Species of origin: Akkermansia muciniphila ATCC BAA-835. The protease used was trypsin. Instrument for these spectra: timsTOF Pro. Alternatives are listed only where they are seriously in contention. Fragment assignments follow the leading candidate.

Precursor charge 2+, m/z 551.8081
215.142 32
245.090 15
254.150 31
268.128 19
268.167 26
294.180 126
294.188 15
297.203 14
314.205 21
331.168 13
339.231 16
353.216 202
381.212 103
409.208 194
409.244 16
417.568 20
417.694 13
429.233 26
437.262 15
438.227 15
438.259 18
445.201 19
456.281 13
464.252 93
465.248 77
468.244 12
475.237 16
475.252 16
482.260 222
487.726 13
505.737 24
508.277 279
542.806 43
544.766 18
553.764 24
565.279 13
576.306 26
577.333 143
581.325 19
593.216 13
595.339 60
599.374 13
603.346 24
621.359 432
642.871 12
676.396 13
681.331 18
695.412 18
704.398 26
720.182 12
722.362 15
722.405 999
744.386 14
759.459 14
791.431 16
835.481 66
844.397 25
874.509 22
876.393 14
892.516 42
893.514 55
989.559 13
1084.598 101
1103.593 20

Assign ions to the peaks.
268.128 -> b(3) | 294.180 -> y(2) | 314.205 -> internal TLV | 353.216 -> a(4) | 381.212 -> b(4) | 409.208 -> y(3) | 409.244 -> y(7)-18^2 | 429.233 -> internal TLVD | 464.252 -> b(5)-18 | 475.252 -> internal LVDF | 482.260 -> b(5) | 508.277 -> y(4) | 542.806 -> precursor-18^2 | 577.333 -> b(6)-18 | 595.339 -> b(6) | 603.346 -> y(5)-18 | 621.359 -> y(5) | 676.396 -> b(7)-18 | 704.398 -> y(6)-18 | 722.405 -> y(6) | 791.431 -> b(8)-18 | 835.481 -> y(7) | 874.509 -> y(8)-18 | 892.516 -> y(8)

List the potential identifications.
{"[-17.0265]-QVGLTLVDFK": "99%"}

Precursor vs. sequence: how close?
The error is -4.9 ppm, given a calculated m/z of 551.8108.

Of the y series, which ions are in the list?
y2, y3, y4, y5, y6, y7 and y8.